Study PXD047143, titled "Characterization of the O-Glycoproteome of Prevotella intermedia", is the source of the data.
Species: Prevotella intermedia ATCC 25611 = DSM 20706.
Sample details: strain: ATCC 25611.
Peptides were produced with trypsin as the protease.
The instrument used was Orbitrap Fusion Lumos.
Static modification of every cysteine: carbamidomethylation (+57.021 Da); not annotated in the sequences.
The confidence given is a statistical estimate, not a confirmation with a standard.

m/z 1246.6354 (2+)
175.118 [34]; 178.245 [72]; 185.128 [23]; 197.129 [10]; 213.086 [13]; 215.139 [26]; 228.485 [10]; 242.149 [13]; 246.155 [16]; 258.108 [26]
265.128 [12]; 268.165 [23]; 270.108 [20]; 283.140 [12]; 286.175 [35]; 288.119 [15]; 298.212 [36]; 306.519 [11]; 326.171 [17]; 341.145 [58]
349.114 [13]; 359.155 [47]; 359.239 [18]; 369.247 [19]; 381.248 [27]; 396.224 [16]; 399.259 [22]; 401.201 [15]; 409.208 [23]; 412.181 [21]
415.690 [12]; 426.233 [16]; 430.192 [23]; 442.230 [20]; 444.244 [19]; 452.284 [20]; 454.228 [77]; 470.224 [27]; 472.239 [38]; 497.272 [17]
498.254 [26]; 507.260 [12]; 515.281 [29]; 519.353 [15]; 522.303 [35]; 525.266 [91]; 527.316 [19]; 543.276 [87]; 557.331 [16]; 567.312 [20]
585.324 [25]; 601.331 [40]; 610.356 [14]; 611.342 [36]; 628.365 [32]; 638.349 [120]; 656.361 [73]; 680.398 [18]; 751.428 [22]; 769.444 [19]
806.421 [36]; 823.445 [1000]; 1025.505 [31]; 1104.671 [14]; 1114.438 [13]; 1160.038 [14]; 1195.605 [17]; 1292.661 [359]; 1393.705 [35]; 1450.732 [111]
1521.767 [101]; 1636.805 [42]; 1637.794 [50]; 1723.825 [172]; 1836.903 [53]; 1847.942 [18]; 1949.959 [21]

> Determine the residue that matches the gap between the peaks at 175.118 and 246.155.
The peaks are 71.037 apart, matching alanine (A) with residue mass 71.037.

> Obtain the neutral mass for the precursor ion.
It comes to 2491.256 Da, via (m/z − 1.00728) × 2.

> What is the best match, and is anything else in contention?
AGETIALISDAGTPGISDPGFYLAR, confident, 99%

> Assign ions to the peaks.
y7 = 823.445, y12 = 1292.661, y17 = 1723.825, b7-H2O = 638.349, y14 = 1450.732, y15 = 1521.767, b6-H2O = 525.266, b6 = 543.276, b5-H2O = 454.228, b7 = 656.361, b4-H2O = 341.145, y18 = 1836.903, y16 M+1 = 1637.794, b4 = 359.155, y16 = 1636.805, b5 = 472.239, y7-NH3 = 806.421, internal IAL = 298.212, y13 = 1393.705, y4 = 522.303, internal TIA = 286.175, y1 = 175.118, a7 = 628.365, y9 = 1025.505, a6 = 515.281, internal PGISD = 470.224, b3 = 258.108, internal TI = 215.139, internal PGI = 268.165, internal IA = 185.128, b8-H2O = 751.428, internal TIAL = 399.259, internal DPG = 270.108, a5 = 444.244, b8 = 769.444, y3 = 359.239, y11 = 1195.605, y2 = 246.155, internal GET = 288.119, internal GETI = 401.201, internal DP = 213.086, internal TI-H2O = 197.129